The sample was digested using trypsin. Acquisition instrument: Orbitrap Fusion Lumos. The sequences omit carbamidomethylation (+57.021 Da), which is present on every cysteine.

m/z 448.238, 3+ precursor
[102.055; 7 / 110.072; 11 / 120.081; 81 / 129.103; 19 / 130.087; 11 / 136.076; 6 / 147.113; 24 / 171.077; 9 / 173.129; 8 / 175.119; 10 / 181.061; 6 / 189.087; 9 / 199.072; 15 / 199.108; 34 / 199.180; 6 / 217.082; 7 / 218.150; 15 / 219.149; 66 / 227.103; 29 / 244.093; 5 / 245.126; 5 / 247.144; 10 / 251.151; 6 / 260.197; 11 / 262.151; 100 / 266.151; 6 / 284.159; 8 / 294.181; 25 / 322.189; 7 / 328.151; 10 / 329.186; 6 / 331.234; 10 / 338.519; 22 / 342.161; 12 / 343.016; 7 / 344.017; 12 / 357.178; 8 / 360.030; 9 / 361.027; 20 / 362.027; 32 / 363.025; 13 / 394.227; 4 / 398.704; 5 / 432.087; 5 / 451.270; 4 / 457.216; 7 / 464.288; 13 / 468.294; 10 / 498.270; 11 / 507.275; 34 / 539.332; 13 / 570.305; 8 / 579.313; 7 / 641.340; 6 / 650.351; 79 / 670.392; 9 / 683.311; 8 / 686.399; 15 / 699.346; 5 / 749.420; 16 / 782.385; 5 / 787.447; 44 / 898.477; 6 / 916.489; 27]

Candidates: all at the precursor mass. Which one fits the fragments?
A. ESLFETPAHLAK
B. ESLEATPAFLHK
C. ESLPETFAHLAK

Final answer: C, ESLPETFAHLAK. Matching the b and y ions to the spectrum gives 7 for A, 3 for B and 11 for C.

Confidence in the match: 99%
Fragment assignments:
* 102.055 = a1
* 110.072 = immonium H
* 120.081 = immonium F
* 129.103 = y1-H2O
* 130.087 = y1-NH3
* 147.113 = y1
* 189.087 = a2
* 199.072 = b2-H2O
* 217.082 = b2
* 218.150 = y2
* 322.189 = int(AHL)
* 328.151 = int(PET)
* 331.234 = y3
* 338.519 = y9³⁺
* 394.227 = y7²⁺
* 451.270 = y4-NH3
* 457.216 = int(TFAH)
* 468.294 = y4
* 498.270 = y9-H2O²⁺
* 507.275 = y9²⁺
* 539.332 = y5
* 683.311 = int(PETFAH)
* 686.399 = y6
* 787.447 = y7
* 898.477 = y8-H2O
* 916.489 = y8